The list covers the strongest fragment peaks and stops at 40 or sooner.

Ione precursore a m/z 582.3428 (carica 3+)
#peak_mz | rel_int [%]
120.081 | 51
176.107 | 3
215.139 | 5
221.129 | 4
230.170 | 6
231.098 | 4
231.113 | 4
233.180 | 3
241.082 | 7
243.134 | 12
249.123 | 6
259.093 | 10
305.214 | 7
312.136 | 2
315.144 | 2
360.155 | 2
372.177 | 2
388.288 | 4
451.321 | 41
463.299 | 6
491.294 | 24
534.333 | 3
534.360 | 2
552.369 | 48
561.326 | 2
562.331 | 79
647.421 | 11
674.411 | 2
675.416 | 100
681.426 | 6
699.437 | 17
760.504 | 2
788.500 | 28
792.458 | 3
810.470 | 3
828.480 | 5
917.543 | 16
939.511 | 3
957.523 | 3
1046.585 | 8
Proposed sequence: (tmtpro)-WAIIEEFTK(tmtpro) [99%]
Modified residues: a TMTpro tag on the N-terminus and a TMTpro tag on K9 | Elemental formula: C71[13C]14H131N13[15N]4O21 | Matched intensity: 95% | Bond coverage: 8 of 8 | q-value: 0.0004 | Source protein: NADH-ubiquinone oxidoreductase chain 2 (MT-ND2, P03891) | Protein positions: 264-272 | Protein's organism: Homo sapiens | Precursor neutral mass: 1744.007 Da | Residues the ladder does not order: none
Fragment assignments: 120.081 = immonium F, 215.139 = int. IE-CO, 221.129 = int. FT-CO, 231.098 = int. EE-CO, 231.113 = int. FT-H2O, 241.082 = int. EE-H2O, 243.134 = int. IE, 249.123 = int. FT, 259.093 = int. EE, 305.214 = tag ion, 372.177 = int. IEE, 451.321 = y1, 463.299 = a1, 491.294 = b1, 534.333 = a2, 534.360 = y2-H2O, 552.369 = y2, 562.331 = b2, 647.421 = a3, 675.416 = b3, 681.426 = y3-H2O, 699.437 = y3, 760.504 = a4, 788.500 = b4, 810.470 = y4-H2O, 828.480 = y4, 917.543 = b5, 939.511 = y5-H2O, 957.523 = y5, 1046.585 = b6

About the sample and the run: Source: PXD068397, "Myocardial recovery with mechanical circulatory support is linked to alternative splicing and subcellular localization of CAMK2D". The material is from Homo sapiens. Proteolytic enzyme: trypsin. Acquired on Q Exactive HF-X. Processing: isotope clusters collapsed and converted to charge 1; other peaks left as measured.